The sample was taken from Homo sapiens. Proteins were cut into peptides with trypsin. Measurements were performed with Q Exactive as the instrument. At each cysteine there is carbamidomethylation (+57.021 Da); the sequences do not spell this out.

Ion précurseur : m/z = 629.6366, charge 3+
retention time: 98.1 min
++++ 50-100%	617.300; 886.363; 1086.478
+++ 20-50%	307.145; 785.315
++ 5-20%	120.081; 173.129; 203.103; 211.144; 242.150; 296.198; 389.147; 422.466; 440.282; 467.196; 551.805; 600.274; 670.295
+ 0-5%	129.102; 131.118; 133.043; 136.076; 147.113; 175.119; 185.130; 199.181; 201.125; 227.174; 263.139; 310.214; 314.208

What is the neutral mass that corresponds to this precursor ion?
1885.888 Da, obtained as 3 × (m/z − 1.00728).

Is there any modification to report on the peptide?
No modification to report.

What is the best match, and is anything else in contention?
LQFNNIASITDDTFCK, 99%

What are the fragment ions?
886.363 is y7+; 617.300 is b5+; 1086.478 is y9+; 785.315 is y6+; 307.145 is y2+; 670.295 is y5+; 600.274 is b5-NH3+; 173.129 is SI-CO internal; 242.150 is b2+; 120.081 is imm. F; 201.125 is SI internal; 129.102 is y1-H2O+; 147.113 is y1+; 185.130 is IA internal; 133.043 is imm. C(cam)

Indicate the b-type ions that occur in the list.
b2 and b5.